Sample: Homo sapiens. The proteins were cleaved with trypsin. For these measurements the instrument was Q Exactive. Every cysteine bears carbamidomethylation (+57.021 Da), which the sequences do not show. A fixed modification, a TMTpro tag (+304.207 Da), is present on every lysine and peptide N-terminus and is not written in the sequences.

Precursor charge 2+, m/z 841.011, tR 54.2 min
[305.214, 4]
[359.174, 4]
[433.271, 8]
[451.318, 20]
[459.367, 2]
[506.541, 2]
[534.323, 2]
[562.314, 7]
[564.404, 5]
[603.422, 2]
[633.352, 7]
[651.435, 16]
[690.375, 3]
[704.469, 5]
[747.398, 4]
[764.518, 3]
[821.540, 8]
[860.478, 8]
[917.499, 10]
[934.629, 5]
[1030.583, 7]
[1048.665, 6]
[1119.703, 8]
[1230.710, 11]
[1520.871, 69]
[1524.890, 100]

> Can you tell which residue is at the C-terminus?
Residue: lysine (K).

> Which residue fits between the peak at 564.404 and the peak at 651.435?
For a gap of 87.031, the match is serine (S), with residue mass 87.032.

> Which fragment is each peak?
451.318 y1, 564.404 y2, 651.435 y3, 764.518 y4, 821.540 y5, 934.629 y6, 1048.665 y8, 1119.703 y9, 433.271 b1, 562.314 b2, 633.352 b3, 690.375 b4, 747.398 b5, 860.478 b6, 917.499 b7, 1030.583 b8, 1230.710 b10, 534.323 a2, 305.214 tag ion

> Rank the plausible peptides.
QEAGGLGISIK
Confidence in the match: 99%
Other candidates: none close

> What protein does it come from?
Beta-2-syntrophin (SNTB2, Q13425), residues 121 to 131.

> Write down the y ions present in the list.
y1, y2, y3, y4, y5, y6, y8 and y9.

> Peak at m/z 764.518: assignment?
What appears at m/z 764.518 is y4, namely the last 4 residues (ISIK), charge 1+.